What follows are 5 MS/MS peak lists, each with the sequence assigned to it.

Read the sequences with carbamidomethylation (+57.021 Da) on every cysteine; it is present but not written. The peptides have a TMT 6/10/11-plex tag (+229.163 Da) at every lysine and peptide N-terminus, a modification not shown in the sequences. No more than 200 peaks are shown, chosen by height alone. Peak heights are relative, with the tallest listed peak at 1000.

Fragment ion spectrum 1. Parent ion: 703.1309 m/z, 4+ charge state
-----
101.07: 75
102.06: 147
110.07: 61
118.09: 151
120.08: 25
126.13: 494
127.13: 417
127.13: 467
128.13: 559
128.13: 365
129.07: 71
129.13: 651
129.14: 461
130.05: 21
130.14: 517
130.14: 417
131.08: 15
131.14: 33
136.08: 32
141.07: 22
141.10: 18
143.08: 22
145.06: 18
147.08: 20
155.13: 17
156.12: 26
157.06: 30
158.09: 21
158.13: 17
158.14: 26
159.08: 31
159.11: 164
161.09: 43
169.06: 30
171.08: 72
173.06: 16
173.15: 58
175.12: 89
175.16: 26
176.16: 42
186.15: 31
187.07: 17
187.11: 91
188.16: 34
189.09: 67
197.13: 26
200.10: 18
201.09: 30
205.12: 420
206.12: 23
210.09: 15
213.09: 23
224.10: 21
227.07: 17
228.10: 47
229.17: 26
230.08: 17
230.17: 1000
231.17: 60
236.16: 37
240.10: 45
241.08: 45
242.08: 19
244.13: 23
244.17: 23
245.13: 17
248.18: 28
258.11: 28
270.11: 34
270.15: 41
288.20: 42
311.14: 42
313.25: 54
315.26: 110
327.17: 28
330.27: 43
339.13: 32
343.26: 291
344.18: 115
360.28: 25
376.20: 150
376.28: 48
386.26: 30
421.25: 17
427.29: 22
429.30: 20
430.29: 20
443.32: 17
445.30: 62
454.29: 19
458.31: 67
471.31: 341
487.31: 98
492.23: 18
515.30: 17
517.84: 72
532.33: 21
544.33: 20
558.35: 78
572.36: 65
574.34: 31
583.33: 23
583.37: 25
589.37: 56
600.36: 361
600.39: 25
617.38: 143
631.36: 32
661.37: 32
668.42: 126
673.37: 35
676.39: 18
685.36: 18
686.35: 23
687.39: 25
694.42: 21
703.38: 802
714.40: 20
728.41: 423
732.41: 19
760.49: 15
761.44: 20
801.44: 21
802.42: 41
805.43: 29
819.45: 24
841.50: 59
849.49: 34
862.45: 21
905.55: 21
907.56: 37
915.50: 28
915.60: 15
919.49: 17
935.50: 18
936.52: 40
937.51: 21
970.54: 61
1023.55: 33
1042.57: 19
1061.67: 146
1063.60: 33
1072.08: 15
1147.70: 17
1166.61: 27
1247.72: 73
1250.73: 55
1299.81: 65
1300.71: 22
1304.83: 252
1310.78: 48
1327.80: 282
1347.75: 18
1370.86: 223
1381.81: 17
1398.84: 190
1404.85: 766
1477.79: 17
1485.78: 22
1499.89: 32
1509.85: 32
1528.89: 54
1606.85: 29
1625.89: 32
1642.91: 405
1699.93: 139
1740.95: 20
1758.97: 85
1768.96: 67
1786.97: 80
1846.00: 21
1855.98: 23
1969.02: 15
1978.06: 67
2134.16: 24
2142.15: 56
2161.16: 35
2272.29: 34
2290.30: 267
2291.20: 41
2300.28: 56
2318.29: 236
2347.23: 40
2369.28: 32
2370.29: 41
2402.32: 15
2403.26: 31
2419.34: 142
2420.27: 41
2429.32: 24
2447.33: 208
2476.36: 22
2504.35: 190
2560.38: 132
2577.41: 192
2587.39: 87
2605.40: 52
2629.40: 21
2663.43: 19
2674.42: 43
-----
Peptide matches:
1) LQEQLEKAEDGSSSKEGTSV [0.99]
Annotation: 101.07 -> immonium Q, 102.06 -> immonium E, 118.09 -> y1, 126.13 -> tag reporter, 127.13 -> tag reporter, 127.13 -> tag reporter, 128.13 -> tag reporter, 128.13 -> tag reporter, 129.13 -> tag reporter, 129.14 -> tag reporter, 130.14 -> tag reporter, 130.14 -> tag reporter, 131.08 -> internal GT-CO, 131.14 -> tag reporter, 141.07 -> internal GT-H2O, 145.06 -> internal GS, 159.08 -> internal GT, 161.09 -> internal TS-CO, 169.06 -> internal EG-H2O, 171.08 -> internal TS-H2O, 173.06 -> internal DG, 187.07 -> internal EG, 187.11 -> y2-H2O, 189.09 -> internal TS, 201.09 -> internal AE, 205.12 -> y2, 206.12 -> y2 M+1, 230.17 -> whole tag, 231.17 -> whole tag M+1, 240.10 -> internal QE-H2O, 258.11 -> internal QE, 315.26 -> a1, 343.26 -> b1, 427.29 -> internal SK-H2O, 429.30 -> internal KA, 443.32 -> a2, 445.30 -> internal SK, 454.29 -> b2-NH3, 471.31 -> b2, 487.31 -> internal EK, 492.23 -> y5, 532.33 -> internal SSK, 544.33 -> internal KEG, 558.35 -> internal EKA, 572.36 -> a3, 574.34 -> internal SKE, 583.33 -> b3-NH3, 600.36 -> b3, 600.39 -> internal LEK, 631.36 -> internal SKEG, 661.37 -> internal SSKE, 673.37 -> internal KAED, 687.39 -> internal EKAE, 728.41 -> b4, 841.50 -> b5, 849.49 -> y6, 919.49 -> y7-NH3, 936.52 -> y7, 937.51 -> b13 2+, 970.54 -> b6, 1023.55 -> y8, 1299.81 -> a7, 1310.78 -> b7-NH3, 1327.80 -> b7, 1381.81 -> b8-NH3, 1398.84 -> b8, 1625.89 -> b10-NH3, 1642.91 -> b10, 1699.93 -> b11, 1758.97 -> a12, 1768.96 -> b12-H2O, 1786.97 -> b12, 1855.98 -> b13-H2O, 1969.02 -> y15, 2290.30 -> a15, 2300.28 -> b15-H2O, 2318.29 -> b15, 2419.34 -> a16, 2429.32 -> b16-H2O, 2447.33 -> b16, 2476.36 -> a17, 2504.35 -> b17, 2577.41 -> a18, 2587.39 -> b18-H2O, 2605.40 -> b18, 2674.42 -> b19-H2O

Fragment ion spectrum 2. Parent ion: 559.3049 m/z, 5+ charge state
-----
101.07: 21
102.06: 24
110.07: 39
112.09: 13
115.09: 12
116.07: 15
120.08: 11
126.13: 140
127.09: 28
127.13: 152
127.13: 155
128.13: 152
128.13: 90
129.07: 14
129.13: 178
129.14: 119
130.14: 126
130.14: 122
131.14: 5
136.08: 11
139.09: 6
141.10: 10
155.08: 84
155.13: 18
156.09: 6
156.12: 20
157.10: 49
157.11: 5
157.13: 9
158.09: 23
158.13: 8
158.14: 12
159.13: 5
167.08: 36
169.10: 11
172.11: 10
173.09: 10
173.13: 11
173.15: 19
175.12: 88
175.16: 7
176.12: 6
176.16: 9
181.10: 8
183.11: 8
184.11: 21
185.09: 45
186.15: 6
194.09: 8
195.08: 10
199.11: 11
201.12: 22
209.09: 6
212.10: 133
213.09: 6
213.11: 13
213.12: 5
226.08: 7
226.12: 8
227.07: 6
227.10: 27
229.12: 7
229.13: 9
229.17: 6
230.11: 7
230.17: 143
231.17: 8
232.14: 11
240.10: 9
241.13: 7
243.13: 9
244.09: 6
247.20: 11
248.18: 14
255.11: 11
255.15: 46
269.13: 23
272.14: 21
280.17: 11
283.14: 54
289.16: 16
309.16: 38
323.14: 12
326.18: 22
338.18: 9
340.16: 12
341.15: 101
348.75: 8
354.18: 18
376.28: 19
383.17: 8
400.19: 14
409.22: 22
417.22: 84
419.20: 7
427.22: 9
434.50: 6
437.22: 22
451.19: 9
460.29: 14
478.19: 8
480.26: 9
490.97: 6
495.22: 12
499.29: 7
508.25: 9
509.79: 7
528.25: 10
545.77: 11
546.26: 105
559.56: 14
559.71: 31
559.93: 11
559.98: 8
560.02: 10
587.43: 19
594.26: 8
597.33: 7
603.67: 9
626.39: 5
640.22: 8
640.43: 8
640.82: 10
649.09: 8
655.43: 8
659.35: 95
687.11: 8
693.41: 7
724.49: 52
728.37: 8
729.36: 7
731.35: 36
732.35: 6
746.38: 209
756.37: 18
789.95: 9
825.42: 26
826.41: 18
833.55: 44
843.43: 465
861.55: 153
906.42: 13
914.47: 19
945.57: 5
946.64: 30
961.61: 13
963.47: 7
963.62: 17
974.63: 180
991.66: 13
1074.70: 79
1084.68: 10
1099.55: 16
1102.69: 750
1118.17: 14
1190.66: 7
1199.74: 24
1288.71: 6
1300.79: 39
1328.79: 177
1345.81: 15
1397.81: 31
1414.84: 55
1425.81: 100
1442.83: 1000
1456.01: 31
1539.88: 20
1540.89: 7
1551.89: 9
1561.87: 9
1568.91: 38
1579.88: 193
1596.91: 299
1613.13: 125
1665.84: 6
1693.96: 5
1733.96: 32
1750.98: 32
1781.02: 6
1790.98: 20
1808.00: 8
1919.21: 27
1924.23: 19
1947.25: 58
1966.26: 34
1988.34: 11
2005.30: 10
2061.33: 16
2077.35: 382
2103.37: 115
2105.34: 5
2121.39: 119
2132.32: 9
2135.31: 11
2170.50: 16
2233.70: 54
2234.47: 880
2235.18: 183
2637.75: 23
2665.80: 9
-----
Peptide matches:
1) KHHLQPENPGPGGAAPSLEQNR [0.99]
Annotation: 101.07 -> immonium Q, 102.06 -> immonium E, 110.07 -> immonium H, 112.09 -> immonium R-NH3, 126.13 -> tag reporter, 127.09 -> internal PG-CO, 127.13 -> tag reporter, 127.13 -> tag reporter, 128.13 -> tag reporter, 128.13 -> tag reporter, 129.07 -> internal GA, 129.13 -> tag reporter, 129.14 -> tag reporter, 130.14 -> tag reporter, 130.14 -> tag reporter, 131.14 -> tag reporter, 141.10 -> internal AP-CO, 155.08 -> internal PG, 156.09 -> internal PG M+1, 157.10 -> internal PS-CO, 157.11 -> y1-H2O, 158.09 -> y1-NH3, 167.08 -> internal PS-H2O, 169.10 -> internal AP, 173.13 -> internal SL-CO, 175.12 -> y1, 176.12 -> y1 M+1, 183.11 -> internal SL-H2O, 184.11 -> internal NP-CO, 185.09 -> internal PS, 199.11 -> internal PE-CO, 201.12 -> internal SL, 209.09 -> internal PE-H2O, 212.10 -> internal NP, 213.11 -> internal NP M+1, 226.08 -> internal EN-H2O, 226.12 -> internal QP, 227.10 -> internal PE, 230.17 -> whole tag, 231.17 -> whole tag M+1, 243.13 -> internal LE, 244.09 -> internal EN, 269.13 -> internal NPG, 272.14 -> y2-NH3, 283.14 -> internal PGGA, 289.16 -> y2, 309.16 -> internal PGPG, 323.14 -> internal PEN-H2O, 341.15 -> internal PEN, 354.18 -> internal PGGAA, 400.19 -> y3-NH3, 417.22 -> y3, 427.22 -> internal PSLE, 437.22 -> internal PGPGGA, 495.22 -> internal PENPG, 528.25 -> y4-H2O, 546.26 -> y4, 587.43 -> b1, 659.35 -> y5, 724.49 -> b2, 728.37 -> y6-H2O, 729.36 -> y6-NH3, 746.38 -> y6, 789.95 -> b10-H2O 2+, 825.42 -> y7-H2O, 826.41 -> y7-NH3, 833.55 -> a3, 843.43 -> y7, 861.55 -> b3, 914.47 -> y8, 946.64 -> a4, 974.63 -> b4, 1074.70 -> a5, 1084.68 -> b5-H2O, 1099.55 -> y11, 1102.69 -> b5, 1199.74 -> b6, 1300.79 -> a7, 1328.79 -> b7, 1414.84 -> a8, 1425.81 -> b8-NH3, 1442.83 -> b8, 1539.88 -> b9, 1540.89 -> b9 M+1, 1568.91 -> a10, 1579.88 -> b10-NH3, 1596.91 -> b10, 1693.96 -> b11, 1733.96 -> b12-NH3, 1750.98 -> b12, 1790.98 -> b13-NH3, 1808.00 -> b13

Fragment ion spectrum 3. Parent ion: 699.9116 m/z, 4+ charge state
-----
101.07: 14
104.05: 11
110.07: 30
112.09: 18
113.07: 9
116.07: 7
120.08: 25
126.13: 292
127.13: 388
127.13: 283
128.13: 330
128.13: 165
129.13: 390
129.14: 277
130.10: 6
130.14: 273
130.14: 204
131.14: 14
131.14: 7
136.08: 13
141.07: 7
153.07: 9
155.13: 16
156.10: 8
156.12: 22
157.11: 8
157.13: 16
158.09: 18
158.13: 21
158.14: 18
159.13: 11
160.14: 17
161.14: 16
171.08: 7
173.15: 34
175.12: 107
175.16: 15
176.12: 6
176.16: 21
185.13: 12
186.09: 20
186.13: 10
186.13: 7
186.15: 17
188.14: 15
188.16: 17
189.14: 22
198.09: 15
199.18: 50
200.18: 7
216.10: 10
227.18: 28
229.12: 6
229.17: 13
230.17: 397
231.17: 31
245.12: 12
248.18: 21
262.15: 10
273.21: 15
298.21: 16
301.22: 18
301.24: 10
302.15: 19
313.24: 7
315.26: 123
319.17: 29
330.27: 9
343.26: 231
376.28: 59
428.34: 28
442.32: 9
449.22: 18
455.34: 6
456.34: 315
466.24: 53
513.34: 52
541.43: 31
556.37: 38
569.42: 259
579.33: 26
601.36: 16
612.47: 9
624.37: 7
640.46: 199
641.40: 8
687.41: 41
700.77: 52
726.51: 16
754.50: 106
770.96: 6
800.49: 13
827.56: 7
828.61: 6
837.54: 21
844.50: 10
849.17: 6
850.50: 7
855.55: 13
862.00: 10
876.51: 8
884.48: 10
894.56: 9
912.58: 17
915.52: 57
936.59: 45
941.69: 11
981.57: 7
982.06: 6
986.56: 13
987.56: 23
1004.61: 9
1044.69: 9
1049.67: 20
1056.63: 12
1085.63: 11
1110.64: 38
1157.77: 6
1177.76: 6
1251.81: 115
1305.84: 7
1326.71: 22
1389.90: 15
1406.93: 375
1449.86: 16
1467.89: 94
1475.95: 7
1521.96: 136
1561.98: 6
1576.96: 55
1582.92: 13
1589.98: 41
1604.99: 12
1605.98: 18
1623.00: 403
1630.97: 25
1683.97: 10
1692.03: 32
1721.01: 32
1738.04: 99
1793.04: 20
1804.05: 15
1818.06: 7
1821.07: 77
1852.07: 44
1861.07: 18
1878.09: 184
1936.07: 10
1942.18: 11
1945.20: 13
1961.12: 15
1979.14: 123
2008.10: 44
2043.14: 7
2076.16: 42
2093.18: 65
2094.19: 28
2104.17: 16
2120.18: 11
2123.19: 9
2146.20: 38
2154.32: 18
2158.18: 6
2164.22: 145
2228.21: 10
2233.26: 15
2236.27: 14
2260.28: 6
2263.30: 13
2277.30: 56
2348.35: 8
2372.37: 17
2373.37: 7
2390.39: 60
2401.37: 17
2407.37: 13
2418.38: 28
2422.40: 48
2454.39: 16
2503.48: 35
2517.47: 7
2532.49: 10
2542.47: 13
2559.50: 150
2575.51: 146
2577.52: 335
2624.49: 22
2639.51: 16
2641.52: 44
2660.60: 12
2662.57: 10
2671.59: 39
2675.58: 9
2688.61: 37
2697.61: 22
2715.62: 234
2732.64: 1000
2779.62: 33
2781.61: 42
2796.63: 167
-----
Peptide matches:
1) ILIANTGM[Oxidation]DTDKIKIFGSR [0.99]
Annotation: 104.05 -> immonium M, 112.09 -> immonium R-NH3, 120.08 -> immonium F, 126.13 -> tag reporter, 127.13 -> tag reporter, 127.13 -> tag reporter, 128.13 -> tag reporter, 128.13 -> tag reporter, 129.13 -> tag reporter, 129.14 -> tag reporter, 130.14 -> tag reporter, 130.14 -> tag reporter, 131.14 -> tag reporter, 131.14 -> tag reporter, 157.11 -> y1-H2O, 158.09 -> y1-NH3, 175.12 -> y1, 176.12 -> y1 M+1, 230.17 -> whole tag, 231.17 -> whole tag M+1, 245.12 -> y2-NH3, 262.15 -> y2, 298.21 -> internal LIA, 302.15 -> y3-NH3, 315.26 -> a1, 319.17 -> y3, 343.26 -> b1, 428.34 -> a2, 449.22 -> y4-NH3, 456.34 -> b2, 466.24 -> y4, 541.43 -> a3, 569.42 -> b3, 579.33 -> y5, 612.47 -> a4, 640.46 -> b4, 726.51 -> a5, 754.50 -> b5, 827.56 -> a6, 828.61 -> internal KIK, 837.54 -> b6-H2O, 855.55 -> b6, 894.56 -> b7-H2O, 912.58 -> b7, 936.59 -> y6, 941.69 -> internal KIKI, 1049.67 -> y7, 1110.64 -> b9-CH4SO, 1326.71 -> b11-CH4SO, 1389.90 -> y8-NH3, 1406.93 -> y8, 1521.96 -> y9, 1604.99 -> y10-H2O, 1605.98 -> y10-NH3, 1623.00 -> y10, 1683.97 -> b12-CH4SO, 1721.01 -> y11-NH3, 1738.04 -> y11, 1821.07 -> y12-CH4SO, 1861.07 -> b13, 1878.09 -> y13-CH4SO, 1979.14 -> y14-CH4SO, 2043.14 -> y14, 2093.18 -> y15-CH4SO, 2094.19 -> y15-CH4SO M+1, 2154.32 -> b14-CH4SO, 2164.22 -> y16-CH4SO, 2228.21 -> y16, 2277.30 -> y17-CH4SO, 2390.39 -> y18-CH4SO, 2454.39 -> y18, 2517.47 -> b17-H2O, 2796.63 -> precursor

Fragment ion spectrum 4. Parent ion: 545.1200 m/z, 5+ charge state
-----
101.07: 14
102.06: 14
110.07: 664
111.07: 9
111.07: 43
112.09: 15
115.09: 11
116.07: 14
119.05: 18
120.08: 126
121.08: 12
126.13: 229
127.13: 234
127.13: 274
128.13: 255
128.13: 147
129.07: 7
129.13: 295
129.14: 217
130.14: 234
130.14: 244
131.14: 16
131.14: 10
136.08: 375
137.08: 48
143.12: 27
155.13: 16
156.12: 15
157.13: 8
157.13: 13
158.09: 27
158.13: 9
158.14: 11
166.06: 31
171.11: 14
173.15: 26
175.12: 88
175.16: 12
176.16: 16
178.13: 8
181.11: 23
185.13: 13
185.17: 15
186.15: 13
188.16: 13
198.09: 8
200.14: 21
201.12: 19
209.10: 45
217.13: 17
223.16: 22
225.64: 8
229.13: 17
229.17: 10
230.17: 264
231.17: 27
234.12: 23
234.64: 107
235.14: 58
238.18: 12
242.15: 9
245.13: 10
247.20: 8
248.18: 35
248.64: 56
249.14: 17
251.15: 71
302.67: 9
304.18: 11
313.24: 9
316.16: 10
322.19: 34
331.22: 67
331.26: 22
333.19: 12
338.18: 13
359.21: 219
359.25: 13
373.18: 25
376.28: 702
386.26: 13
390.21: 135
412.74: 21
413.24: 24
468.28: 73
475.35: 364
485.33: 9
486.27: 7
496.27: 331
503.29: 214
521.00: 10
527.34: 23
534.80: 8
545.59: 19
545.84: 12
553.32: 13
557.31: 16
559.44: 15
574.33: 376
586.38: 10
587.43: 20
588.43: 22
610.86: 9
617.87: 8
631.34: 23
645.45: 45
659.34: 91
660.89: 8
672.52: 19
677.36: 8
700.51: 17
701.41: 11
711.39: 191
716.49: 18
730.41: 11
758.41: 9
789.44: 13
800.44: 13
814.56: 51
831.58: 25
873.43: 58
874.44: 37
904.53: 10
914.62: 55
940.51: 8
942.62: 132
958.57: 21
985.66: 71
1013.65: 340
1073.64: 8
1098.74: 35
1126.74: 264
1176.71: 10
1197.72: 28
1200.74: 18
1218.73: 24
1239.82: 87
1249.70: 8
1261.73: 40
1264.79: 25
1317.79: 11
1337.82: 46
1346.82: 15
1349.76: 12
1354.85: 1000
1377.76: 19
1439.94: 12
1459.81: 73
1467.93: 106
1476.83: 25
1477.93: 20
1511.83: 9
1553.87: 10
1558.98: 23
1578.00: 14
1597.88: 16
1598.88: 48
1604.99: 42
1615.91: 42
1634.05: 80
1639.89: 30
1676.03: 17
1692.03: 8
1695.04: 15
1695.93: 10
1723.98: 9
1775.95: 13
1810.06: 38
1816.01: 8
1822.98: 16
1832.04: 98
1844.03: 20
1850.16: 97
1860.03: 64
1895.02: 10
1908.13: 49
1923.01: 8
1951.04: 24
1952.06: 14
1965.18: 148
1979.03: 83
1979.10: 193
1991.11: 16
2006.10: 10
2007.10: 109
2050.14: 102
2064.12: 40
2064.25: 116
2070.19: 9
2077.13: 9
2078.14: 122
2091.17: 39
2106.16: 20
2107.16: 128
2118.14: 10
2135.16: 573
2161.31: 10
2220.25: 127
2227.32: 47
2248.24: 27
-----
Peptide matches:
1) EHYVDLKDRPFFAGLVK [0.99]
Annotation: 102.06 -> immonium E, 110.07 -> immonium H, 111.07 -> immonium H M+1, 112.09 -> immonium R-NH3, 120.08 -> immonium F, 121.08 -> immonium F M+1, 126.13 -> tag reporter, 127.13 -> tag reporter, 127.13 -> tag reporter, 128.13 -> tag reporter, 128.13 -> tag reporter, 129.13 -> tag reporter, 129.14 -> tag reporter, 130.14 -> tag reporter, 130.14 -> tag reporter, 131.14 -> tag reporter, 131.14 -> tag reporter, 136.08 -> immonium Y, 137.08 -> immonium Y M+1, 230.17 -> whole tag, 231.17 -> whole tag M+1, 238.18 -> y2 2+, 242.15 -> internal AGL, 248.64 -> b2 2+, 249.14 -> b2 2+ M+1, 331.22 -> a1, 359.21 -> b1, 359.25 -> y1-NH3, 376.28 -> y1, 468.28 -> a2, 475.35 -> y2, 496.27 -> b2, 586.38 -> internal DLK, 588.43 -> y3, 631.34 -> a3, 645.45 -> y4, 659.34 -> b3, 701.41 -> internal DLKD, 716.49 -> y5, 730.41 -> a4, 758.41 -> b4, 873.43 -> b5, 874.44 -> b5 M+1, 1597.88 -> b9-NH3, 2006.10 -> b12, 2077.13 -> b13

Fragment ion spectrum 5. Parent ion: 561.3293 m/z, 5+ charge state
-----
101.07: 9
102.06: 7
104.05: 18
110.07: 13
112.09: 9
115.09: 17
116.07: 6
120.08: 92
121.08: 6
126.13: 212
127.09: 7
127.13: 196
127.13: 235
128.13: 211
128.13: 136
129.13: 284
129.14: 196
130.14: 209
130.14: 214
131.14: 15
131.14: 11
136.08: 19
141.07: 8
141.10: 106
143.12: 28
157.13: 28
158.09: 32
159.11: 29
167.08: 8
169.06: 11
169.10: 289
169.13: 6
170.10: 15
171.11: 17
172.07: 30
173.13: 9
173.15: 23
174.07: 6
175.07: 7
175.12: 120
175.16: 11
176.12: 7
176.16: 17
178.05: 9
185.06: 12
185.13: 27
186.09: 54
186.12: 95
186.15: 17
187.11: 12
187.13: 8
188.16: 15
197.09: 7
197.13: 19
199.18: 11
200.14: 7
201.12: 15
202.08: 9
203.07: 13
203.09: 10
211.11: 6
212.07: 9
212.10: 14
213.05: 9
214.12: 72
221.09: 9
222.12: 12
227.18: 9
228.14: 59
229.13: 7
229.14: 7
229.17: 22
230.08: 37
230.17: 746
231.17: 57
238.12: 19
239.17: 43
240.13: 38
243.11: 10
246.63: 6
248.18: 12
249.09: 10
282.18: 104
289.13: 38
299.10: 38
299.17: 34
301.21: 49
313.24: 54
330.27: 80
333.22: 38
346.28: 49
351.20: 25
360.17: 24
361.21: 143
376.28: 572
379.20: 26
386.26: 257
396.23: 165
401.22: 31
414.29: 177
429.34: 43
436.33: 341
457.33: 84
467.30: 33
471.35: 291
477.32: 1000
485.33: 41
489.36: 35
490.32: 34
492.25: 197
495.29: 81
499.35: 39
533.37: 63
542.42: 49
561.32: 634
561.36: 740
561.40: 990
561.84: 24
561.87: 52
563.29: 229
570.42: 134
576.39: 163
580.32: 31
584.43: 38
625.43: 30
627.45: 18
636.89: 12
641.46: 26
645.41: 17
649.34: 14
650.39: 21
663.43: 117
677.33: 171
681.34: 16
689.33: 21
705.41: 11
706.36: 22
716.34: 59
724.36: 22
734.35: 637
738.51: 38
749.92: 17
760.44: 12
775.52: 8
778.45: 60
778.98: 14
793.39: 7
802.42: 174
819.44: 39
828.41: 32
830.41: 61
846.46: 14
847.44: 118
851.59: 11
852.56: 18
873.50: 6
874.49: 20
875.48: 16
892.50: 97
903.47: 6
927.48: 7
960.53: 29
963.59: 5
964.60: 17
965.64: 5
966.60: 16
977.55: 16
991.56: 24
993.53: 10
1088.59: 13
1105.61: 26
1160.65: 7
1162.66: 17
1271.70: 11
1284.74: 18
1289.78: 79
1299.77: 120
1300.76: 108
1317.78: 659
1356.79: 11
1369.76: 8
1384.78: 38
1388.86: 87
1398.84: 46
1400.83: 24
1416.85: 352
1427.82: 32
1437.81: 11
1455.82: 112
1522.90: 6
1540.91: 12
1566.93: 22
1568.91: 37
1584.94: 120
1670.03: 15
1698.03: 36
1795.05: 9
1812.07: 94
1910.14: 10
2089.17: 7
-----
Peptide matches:
1) MMANGILKVPAINVNDSVTK [0.99]
Annotation: 104.05 -> immonium M, 126.13 -> tag reporter, 127.13 -> tag reporter, 127.13 -> tag reporter, 128.13 -> tag reporter, 128.13 -> tag reporter, 129.13 -> tag reporter, 129.14 -> tag reporter, 130.14 -> tag reporter, 130.14 -> tag reporter, 131.14 -> tag reporter, 131.14 -> tag reporter, 141.10 -> internal PA-CO, 143.12 -> internal GI-CO, 157.13 -> internal AI-CO, 158.09 -> internal AN-CO, 159.11 -> internal SV-CO, 169.10 -> internal PA, 169.13 -> internal VP-CO, 170.10 -> internal PA M+1, 171.11 -> internal GI, 172.07 -> internal NG, 173.13 -> internal VT-CO, 175.07 -> internal DS-CO, 185.06 -> internal DS-H2O, 185.13 -> internal AI, 186.09 -> internal AN, 186.12 -> internal NV-CO, 187.11 -> internal SV, 187.13 -> internal NV-CO M+1, 197.13 -> internal VP, 199.18 -> internal IL-CO, 200.14 -> internal IN-CO, 201.12 -> internal VT, 202.08 -> internal ND-CO, 203.07 -> internal DS, 203.09 -> internal MA, 214.12 -> internal NV, 227.18 -> internal IL, 228.14 -> internal IN, 229.14 -> internal IN M+1, 230.08 -> internal ND, 230.17 -> whole tag, 231.17 -> whole tag M+1, 239.17 -> y2 2+, 243.11 -> internal ANG, 282.18 -> internal PAI, 299.17 -> internal AIN, 333.22 -> a1, 361.21 -> b1, 376.28 -> y1, 396.23 -> internal PAIN, 429.34 -> internal KV-CO, 457.33 -> internal KV, 471.35 -> internal LK, 477.32 -> y2, 492.25 -> b2, 495.29 -> internal PAINV, 563.29 -> b3, 570.42 -> internal LKV, 576.39 -> y3, 584.43 -> internal ILK, 625.43 -> internal KVPA, 641.46 -> internal GILK, 645.41 -> y4-H2O, 649.34 -> a4, 650.39 -> b8-H2O 2+, 663.43 -> y4, 677.33 -> b4, 706.36 -> a5, 716.34 -> b5-H2O, 734.35 -> b5, 760.44 -> y5-H2O, 778.45 -> y5, 819.44 -> a6, 830.41 -> b6-NH3, 847.44 -> b6, 874.49 -> y6-H2O, 875.48 -> y6-NH3, 892.50 -> y6, 960.53 -> b7, 991.56 -> y7, 1088.59 -> y8-NH3, 1105.61 -> y8, 1289.78 -> a8, 1299.77 -> b8-H2O, 1300.76 -> b8-NH3, 1317.78 -> b8, 1369.76 -> y11-NH3, 1388.86 -> a9, 1398.84 -> b9-H2O, 1416.85 -> b9, 1566.93 -> b11-H2O, 1584.94 -> b11, 1670.03 -> a12, 1698.03 -> b12, 1795.05 -> b13-NH3, 1812.07 -> b13

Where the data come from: This one is from Homo sapiens. The protease used was trypsin. Spectrometer: Q Exactive HF-X. Peaks come from MaxQuant's processed lists, in which most multiply charged fragments are given as 1+.